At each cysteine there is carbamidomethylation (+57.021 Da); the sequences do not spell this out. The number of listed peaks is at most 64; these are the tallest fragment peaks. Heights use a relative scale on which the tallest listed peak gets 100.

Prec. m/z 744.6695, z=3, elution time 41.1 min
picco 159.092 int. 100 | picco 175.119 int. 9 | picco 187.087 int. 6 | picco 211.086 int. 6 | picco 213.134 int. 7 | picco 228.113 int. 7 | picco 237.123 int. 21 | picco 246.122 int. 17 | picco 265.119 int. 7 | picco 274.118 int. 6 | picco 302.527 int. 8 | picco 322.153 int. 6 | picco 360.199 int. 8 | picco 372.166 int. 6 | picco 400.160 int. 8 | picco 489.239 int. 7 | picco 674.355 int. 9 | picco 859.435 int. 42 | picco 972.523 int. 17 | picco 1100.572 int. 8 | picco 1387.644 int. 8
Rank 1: SGSWYTYDGDQLGQGKENAR
Probability: 90%
Calculated monoisotopic mass: 2230.9879 Da; Precursor error: -0.6 ppm; Explained intensity: 85%; Bonds covered: 8 of 19; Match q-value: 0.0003
Peak labels:
picco 159.092 int. 100 [immonium W] | picco 175.119 int. 9 [y1] | picco 187.087 int. 6 [none] | picco 211.086 int. 6 [none] | picco 213.134 int. 7 [none] | picco 228.113 int. 7 [none] | picco 237.123 int. 21 [internal YT-28] | picco 246.122 int. 17 [internal SW-28] | picco 265.119 int. 7 [internal YT] | picco 274.118 int. 6 [internal SW] | picco 302.527 int. 8 [none] | picco 322.153 int. 6 [none] | picco 360.199 int. 8 [y3] | picco 372.166 int. 6 [none] | picco 400.160 int. 8 [b4-18] | picco 489.239 int. 7 [y4] | picco 674.355 int. 9 [y6] | picco 859.435 int. 42 [y8] | picco 972.523 int. 17 [y9] | picco 1100.572 int. 8 [y10] | picco 1387.644 int. 8 [y13]

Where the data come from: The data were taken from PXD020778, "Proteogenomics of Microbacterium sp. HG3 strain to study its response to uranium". The sample comes from Microbacterium sp. The sample: strain: HG3. Enzymatic digestion was performed using trypsin. Source instrument: Q Exactive HF.